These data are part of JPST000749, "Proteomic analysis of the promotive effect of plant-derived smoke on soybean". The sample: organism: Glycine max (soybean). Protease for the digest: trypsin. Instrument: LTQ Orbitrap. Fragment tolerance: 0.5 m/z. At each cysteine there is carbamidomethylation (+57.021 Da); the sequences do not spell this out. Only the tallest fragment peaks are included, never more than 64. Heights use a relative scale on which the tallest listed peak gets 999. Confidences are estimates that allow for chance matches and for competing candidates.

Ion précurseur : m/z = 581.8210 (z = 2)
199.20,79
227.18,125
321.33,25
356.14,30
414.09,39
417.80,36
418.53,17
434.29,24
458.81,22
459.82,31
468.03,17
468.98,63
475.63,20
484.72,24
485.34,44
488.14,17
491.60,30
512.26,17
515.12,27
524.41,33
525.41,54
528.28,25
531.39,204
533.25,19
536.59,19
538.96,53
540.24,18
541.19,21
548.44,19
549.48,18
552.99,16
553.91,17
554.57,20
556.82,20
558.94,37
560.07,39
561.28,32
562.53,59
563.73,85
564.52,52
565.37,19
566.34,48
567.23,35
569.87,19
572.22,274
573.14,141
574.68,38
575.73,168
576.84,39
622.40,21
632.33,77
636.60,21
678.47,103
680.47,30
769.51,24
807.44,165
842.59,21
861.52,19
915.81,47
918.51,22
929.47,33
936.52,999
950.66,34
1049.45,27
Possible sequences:
#1 IIEEFPLSSK (very high, 99%)
PTMs: none
Monoisotopic mass: 1161.6281 Da
Backbone bonds with an ion: 8 of 9
Order not fixed by the main ion series: S9-K10
Fragment assignments: [(199.20, "a2"), (227.18, "b2"), (321.33, "y3"), (434.29, "y4"), (468.98, "y8^2"), (485.34, "b4"), (525.41, "y9^2"), (531.39, "y5"), (632.33, "b5"), (678.47, "y6"), (807.44, "y7"), (842.59, "b7"), (918.51, "y8-H2O"), (929.47, "b8"), (936.52, "y8")]